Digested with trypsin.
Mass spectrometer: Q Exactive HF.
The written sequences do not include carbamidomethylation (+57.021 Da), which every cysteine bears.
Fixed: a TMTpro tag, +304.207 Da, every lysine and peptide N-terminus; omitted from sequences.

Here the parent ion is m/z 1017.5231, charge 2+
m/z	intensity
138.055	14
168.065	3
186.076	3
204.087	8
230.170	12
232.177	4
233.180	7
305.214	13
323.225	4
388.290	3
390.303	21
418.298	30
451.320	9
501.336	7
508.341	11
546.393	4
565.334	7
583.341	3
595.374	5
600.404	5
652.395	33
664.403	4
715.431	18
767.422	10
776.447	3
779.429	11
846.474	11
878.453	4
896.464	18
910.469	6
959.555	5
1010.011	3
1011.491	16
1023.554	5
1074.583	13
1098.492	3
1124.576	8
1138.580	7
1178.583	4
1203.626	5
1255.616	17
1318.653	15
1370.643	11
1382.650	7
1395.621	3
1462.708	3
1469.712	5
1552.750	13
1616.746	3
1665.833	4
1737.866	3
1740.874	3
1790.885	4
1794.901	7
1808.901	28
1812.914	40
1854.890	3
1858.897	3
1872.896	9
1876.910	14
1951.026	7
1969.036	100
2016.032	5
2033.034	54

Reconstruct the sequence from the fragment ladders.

The neutral mass calculated from the precursor m/z 1017.5231 and charge 2+ is 2033.032 Da.

y ladder as read from the C-terminus, with water plus a proton (19.018) as the base:
y1 451.320: +432.302 = K(+304.21)
y2 508.341: +57.021 = G
y3 595.374: +87.033 = S
y4 652.395: +57.021 = G
y5 767.422: +115.027 = D
y6 896.464: +129.042 = E
y7 1011.491: +115.027 = D
y8 1124.576: +113.085 = L/I
y9 1255.616: +131.040 = M
y10 1370.643: +115.027 = D
y11 1469.712: +99.069 = V
y12 1616.746: +147.034 = M(+15.99)
Intact peptide (MH+) less the final y ion: 417.29 = L/I with the terminal +304.21

b ions: N-terminus first, starting mass one proton (1.007):
b1 418.298: +417.291 = L/I with the terminal +304.21
b2 565.334: +147.036 = M(+15.99)
b3 664.403: +99.069 = V
b4 779.429: +115.026 = D
b5 910.469: +131.040 = M
b6 1023.554: +113.085 = L/I
b7 1138.580: +115.026 = D
b9 1382.650: +244.070 = maybe D + E, or M(+15.99) + P; order not shown

So the match is IM[Oxidation]VDMLDEDGSGK, and its mass works out to 2033.031 Da. The ladders do not distinguish L from I.

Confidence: 99%
Matched peaks: y4 652.395; b1 418.298; a1 390.303; y6 896.464; b4-CH4SO 715.431; y9 1255.616; y7 1011.491; b9-CH4SO 1318.653; b7-CH4SO 1074.583; tag ion 305.214; y12-CH4SO 1552.750; b5-CH4SO 846.474; b4 779.429; y2 508.341; y10 1370.643; y5 767.422; y1 451.320; y8 1124.576; b7 1138.580; b2 565.334; b9 1382.650; b2-CH4SO 501.336; b5 910.469; y3 595.374; b6-CH4SO 959.555; y11 1469.712; b3-CH4SO 600.404; b6 1023.554; b8-CH4SO 1203.626; y6-H2O 878.453; b3 664.403; y12 1616.746; b11-CH4SO 1462.708